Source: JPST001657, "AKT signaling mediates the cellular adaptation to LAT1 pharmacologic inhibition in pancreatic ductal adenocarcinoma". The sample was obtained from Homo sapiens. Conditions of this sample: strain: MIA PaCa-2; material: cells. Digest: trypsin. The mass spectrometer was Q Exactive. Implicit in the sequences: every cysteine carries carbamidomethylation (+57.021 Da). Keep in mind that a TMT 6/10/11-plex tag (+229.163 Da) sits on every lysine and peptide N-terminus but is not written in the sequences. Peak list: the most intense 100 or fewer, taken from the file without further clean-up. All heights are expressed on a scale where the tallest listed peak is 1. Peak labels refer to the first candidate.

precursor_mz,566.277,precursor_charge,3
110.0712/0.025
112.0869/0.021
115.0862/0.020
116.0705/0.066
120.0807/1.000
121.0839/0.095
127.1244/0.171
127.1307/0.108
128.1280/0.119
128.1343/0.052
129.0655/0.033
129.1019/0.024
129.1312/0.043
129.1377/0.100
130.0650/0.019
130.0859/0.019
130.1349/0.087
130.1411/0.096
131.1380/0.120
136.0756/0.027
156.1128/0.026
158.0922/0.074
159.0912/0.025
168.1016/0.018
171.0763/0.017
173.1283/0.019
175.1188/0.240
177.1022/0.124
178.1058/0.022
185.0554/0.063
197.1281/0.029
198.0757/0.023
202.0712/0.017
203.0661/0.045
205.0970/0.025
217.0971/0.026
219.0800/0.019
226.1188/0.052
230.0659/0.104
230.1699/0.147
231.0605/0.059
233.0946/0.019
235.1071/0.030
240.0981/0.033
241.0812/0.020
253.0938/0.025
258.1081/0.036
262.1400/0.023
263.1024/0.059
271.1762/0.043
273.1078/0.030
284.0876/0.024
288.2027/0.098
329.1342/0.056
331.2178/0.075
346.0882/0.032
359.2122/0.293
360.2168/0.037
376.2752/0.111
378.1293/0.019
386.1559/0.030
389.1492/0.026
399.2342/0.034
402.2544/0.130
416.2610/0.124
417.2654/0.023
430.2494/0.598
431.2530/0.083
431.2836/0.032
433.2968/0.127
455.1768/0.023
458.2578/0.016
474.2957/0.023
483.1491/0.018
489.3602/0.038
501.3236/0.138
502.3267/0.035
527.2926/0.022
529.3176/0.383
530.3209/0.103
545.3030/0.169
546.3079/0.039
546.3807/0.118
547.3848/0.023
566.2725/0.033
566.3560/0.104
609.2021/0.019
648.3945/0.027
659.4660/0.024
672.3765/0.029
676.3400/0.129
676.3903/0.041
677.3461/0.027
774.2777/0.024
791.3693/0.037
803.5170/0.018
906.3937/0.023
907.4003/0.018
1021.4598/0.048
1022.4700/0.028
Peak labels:
mz,ion
175.1188,y1
288.2027,y2
416.2610,y3
545.3030,y4
676.3400,y5
791.3693,y6
906.3937,y7
359.2122,b1
430.2494,b2
529.3176,b3
676.3903,b4
1021.4598,b7
158.0922,y1-NH3
271.1762,y2-NH3
399.2342,y3-NH3
527.2926,y4-H2O
331.2178,a1
402.2544,a2
501.3236,a3
648.3945,a4
566.2725,precursor 3+
203.0661,internal-DD-CO
231.0605,internal-DD
235.1071,internal-FD-CO
240.0981,internal-EQ-H2O
258.1081,internal-EQ
263.1024,internal-FD
346.0882,internal-DDD
378.1293,internal-FDD
389.1492,internal-MEQ
112.0869,R-NH3 immonium
120.0807,F immonium
230.1699,intact tag
127.1244,reporter ion
127.1307,reporter ion
128.1280,reporter ion
128.1343,reporter ion
129.1312,reporter ion
129.1377,reporter ion
130.1349,reporter ion
130.1411,reporter ion
131.1380,reporter ion
121.0839,F immonium M+1
360.2168,b1 M+1
417.2654,y3 M+1
431.2530,b2 M+1
502.3267,a3 M+1
530.3209,b3 M+1
546.3079,y4 M+1
677.3461,y5 M+1
907.4003,y7 M+1
1022.4700,b7 M+1
Top candidate: EAVFDDDMEQLR
How sure: high
Alternative assignments: none
Formula: C69[13C]4H114N17[15N]O26S; Cleavages seen: 11 of 11; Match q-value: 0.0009; From protein: CLIP-associating protein 1 (CLASP1, Q7Z460); Protein positions: 1283-1294; Organism: Homo sapiens; Neutral mass: 1695.809 Da; Order not shown by the fragments: none